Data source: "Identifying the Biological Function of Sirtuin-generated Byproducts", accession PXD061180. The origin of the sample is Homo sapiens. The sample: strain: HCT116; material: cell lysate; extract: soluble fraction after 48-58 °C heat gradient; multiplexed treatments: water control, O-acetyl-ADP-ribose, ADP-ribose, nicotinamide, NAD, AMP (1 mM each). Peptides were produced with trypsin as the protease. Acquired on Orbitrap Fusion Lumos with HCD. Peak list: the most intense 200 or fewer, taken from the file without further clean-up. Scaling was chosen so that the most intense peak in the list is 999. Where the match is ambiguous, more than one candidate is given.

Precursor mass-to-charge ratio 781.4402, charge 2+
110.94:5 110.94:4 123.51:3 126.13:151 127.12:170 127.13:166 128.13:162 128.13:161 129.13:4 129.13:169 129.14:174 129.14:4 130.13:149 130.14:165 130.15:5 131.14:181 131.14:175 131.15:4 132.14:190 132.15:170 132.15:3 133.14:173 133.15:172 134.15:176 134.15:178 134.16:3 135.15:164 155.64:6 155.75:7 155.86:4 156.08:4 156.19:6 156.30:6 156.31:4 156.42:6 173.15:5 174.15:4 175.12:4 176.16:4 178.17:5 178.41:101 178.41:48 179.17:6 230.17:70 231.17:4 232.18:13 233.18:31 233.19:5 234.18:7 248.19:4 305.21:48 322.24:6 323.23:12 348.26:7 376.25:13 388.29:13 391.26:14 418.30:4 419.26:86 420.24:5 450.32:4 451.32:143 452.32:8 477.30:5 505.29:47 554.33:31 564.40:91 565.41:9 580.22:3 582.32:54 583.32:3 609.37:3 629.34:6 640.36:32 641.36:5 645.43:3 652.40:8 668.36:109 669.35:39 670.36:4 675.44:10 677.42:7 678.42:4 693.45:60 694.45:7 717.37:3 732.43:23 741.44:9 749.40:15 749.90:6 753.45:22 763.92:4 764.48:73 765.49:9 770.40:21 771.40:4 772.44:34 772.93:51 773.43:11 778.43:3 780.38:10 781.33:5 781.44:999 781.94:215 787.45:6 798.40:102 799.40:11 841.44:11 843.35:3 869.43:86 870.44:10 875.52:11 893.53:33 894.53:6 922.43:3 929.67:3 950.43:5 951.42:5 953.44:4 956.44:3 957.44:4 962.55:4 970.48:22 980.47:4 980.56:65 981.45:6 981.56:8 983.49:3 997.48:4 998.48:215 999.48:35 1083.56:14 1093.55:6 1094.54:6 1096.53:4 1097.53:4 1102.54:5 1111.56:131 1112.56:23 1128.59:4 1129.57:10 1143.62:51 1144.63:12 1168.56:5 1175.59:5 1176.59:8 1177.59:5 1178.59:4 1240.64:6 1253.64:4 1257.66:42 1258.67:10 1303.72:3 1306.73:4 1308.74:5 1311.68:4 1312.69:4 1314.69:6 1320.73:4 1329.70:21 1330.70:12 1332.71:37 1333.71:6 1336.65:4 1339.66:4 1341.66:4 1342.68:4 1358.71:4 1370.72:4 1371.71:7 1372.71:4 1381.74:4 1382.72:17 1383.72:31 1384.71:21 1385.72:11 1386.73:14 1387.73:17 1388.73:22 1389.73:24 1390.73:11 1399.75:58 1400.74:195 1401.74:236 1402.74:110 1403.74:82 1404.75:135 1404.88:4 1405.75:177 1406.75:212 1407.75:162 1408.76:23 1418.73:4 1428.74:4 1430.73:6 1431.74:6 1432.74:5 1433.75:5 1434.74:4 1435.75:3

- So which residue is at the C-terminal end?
  Lysine, symbol K.

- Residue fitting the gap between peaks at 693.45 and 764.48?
  The gap equals 71.03 and corresponds to alanine (A), which has a residue mass of 71.04.

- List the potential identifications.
  [TMTpro]-NYSEAEIK[TMTpro]
How sure: secure

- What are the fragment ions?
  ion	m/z
precursor^2	781.44
precursor^2+i	781.94
b(6)	998.48
reporter ion	132.14
reporter ion	131.14
reporter ion	134.15
reporter ion	134.15
reporter ion	131.14
reporter ion	129.14
reporter ion	133.14
reporter ion	133.15
reporter ion	132.15
reporter ion	127.12
reporter ion	129.13
reporter ion	127.13
reporter ion	130.14
reporter ion	135.15
reporter ion	128.13
reporter ion	128.13
reporter ion	126.13
reporter ion	130.13
y(1)	451.32
b(7)	1111.56
b(4)	798.40
y(2)	564.40
b(1)	419.26
b(5)	869.43
y(4)	764.48
y(6)	980.56
y(3)	693.45
b(2)	582.32
precursor-NH3^2	772.93
y(7)	1143.62
cleaved tag	305.21
b(6)+i	999.48
precursor-H2O^2	772.44
y(5)	893.53
a(2)	554.33
b(7)+i	1112.56
a(6)	970.48
a(4)	770.40
a(7)	1083.56
a(1)	391.26
y(7)+i	1144.63
precursor-NH3^2+i	773.43
a(5)	841.44
y(5)-H2O	875.52
b(4)+i	799.40
y(3)-H2O	675.44
b(5)+i	870.44
y(2)+i	565.41
y(4)+i	765.49
y(1)+i	452.32
y(6)+i	981.56
y(3)+i	694.45
b(6)-NH3	981.45
b(7)-NH3	1094.54
y(5)+i	894.53
b(7)-H2O	1093.55
reporter ion	130.15
a(3)	641.36
reporter ion	129.14
b(6)-H2O	980.47
reporter ion	131.15
y(6)-H2O	962.55
reporter ion	129.13
a(4)+i	771.40
reporter ion	134.16
b(2)+i	583.32
reporter ion	132.15

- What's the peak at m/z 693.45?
  At m/z 693.45 the ion is y(3), which denotes the last 3 residues (EIK), charge 1+.